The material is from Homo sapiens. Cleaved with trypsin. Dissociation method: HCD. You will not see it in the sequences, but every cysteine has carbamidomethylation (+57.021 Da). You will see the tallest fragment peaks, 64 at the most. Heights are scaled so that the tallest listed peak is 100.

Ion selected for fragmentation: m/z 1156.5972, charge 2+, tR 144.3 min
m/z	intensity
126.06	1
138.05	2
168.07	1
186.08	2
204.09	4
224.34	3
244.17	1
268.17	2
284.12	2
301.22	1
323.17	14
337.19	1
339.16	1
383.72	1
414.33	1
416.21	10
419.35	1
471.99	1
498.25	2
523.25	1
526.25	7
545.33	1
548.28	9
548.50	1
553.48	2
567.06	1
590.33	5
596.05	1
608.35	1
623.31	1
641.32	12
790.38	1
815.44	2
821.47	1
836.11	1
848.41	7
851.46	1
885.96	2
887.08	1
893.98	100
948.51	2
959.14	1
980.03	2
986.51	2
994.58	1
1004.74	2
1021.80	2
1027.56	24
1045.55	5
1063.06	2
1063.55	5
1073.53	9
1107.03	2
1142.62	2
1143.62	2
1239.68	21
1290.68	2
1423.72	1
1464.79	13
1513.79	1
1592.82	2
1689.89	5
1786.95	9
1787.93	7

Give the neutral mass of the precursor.
2311.180 Da; that is (m/z − 1.00728) times 2.

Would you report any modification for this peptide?
No modifications to list.

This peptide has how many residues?
Residues: 22.

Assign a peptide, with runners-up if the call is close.
EEPGLPPQPQPPPPPLPQPGDK 0.99

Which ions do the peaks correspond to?
268.17 = internal-PGL; 284.12 = internal-EPG; 323.17 = internal-PPQ; 416.21 = y4+; 498.25 = a5+; 526.25 = b5+; 548.28 = internal-PPQPQ; 590.33 = internal-PGLPPQ; 623.31 = b6+; 641.32 = y6+; 848.41 = b8+; 851.46 = y8+; 893.98 = y17++; 948.51 = y9+; 1027.56 = y20++; 1073.53 = b10+; 1142.62 = y11+; 1143.62 = y11+ M+1; 1239.68 = y12+; 1464.79 = y14+; 1689.89 = y16+; 1786.95 = y17+